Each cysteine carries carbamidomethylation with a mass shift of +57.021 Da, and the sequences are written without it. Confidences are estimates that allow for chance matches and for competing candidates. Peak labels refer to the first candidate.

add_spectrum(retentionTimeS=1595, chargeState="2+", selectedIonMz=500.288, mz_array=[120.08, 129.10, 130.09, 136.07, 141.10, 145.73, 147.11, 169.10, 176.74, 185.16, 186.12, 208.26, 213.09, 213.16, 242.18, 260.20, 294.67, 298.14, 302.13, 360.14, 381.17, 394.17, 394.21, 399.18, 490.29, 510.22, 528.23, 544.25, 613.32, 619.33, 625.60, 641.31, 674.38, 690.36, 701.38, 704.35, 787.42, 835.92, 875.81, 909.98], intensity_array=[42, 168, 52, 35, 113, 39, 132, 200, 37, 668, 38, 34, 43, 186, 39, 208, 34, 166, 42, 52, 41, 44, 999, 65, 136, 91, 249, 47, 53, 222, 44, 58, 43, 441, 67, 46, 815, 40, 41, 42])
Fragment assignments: 394.21 = y(7) 2+; 787.42 = y(7); 185.16 = a(2); 690.36 = y(6); 528.23 = int PAETE; 619.33 = y(5); 260.20 = y(2); 169.10 = int PA; 213.16 = b(2); 129.10 = y(1)-H2O; 298.14 = int PAE; 490.29 = y(4); 147.11 = y(1); 141.10 = int PA-CO; 399.18 = int PAET; 641.31 = int PAETEL; 360.14 = int ETE; 130.09 = y(1)-NH3; 302.13 = int AET; 242.18 = y(2)-H2O
Candidates: {"LVPAETELK": "very high, 99%"}
Mods: none | Formula: C45H78N10O15 | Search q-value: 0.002 | From protein: AAA ATPase (Fjoh_3041, A5FFF1) | Measured neutral mass: 998.561 Da | Order not shown by the fragments: L1-V2, T6-E7

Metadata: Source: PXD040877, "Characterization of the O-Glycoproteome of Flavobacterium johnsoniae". Sample: Flavobacterium johnsoniae UW101. The sample: strain: UW101; material: soluble fraction; extract: SDS-PAGE gel bands, trypsin digest. The peptides result from digestion with trypsin. The measurements were made on Orbitrap Fusion Lumos.